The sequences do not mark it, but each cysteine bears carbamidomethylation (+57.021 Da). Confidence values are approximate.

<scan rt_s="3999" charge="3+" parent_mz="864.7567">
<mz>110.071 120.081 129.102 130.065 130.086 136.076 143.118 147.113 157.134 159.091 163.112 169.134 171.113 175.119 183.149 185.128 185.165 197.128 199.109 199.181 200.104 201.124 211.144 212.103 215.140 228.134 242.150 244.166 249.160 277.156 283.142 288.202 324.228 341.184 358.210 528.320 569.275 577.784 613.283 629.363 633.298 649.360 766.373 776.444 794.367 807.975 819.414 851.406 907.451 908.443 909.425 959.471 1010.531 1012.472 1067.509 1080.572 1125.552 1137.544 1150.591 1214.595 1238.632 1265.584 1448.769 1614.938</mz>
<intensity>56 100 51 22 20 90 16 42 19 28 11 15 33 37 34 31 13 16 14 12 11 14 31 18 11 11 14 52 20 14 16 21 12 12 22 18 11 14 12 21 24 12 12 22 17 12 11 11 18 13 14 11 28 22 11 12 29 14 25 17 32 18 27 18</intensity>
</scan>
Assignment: TPGTWNHITEQIGM(ox)FSFTGLNPK
Chance of being right: 99%
PTMs: oxidation on M14 | Calculated mass: 2591.2479 Da | Mass error: +0.2 ppm | Bond coverage: 13 of 22 | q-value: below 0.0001 | Protein match: Aspartate aminotransferase (GOT1, A0A5F9CJY4) | Protein's organism: Oryctolagus cuniculus | Order taken from the database: T1-P2, G3-H7, T9-E10, G13-M14, F15-S16, G19-L20
Explained peaks: 147.11 y1 | 244.17 y2 | 358.21 y3 | 528.32 y5 | 629.36 y6 | 776.44 y7 | 1010.53 y9 | 1214.60 y11 | 199.11 b2 | 794.37 b7 | 907.45 b8 | 1137.54 b10 | 569.28 b10²⁺ | 1265.58 b11 | 633.30 b11²⁺ | 129.10 y1-H2O | 130.09 y1-NH3 | 341.18 y3-NH3 | 1150.59 y11-CH4SO | 959.47 y17-H2O²⁺ | 171.11 a2 | 228.13 a3 | 197.13 int(IT-H2O) | 212.10 int(NP) | 215.14 int(IT) | 242.15 int(QI) | 110.07 immonium H | 120.08 immonium F | 159.09 immonium W

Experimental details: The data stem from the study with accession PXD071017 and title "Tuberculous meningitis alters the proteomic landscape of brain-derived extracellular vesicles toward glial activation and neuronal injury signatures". The sample analysed here came from Oryctolagus cuniculus. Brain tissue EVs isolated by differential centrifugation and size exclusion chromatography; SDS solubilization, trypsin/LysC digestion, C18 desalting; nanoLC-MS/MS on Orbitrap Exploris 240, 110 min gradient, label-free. Sample details: material: brain-derived extracellular vesicles. The protease used was trypsin. MS instrument: Orbitrap Exploris 240.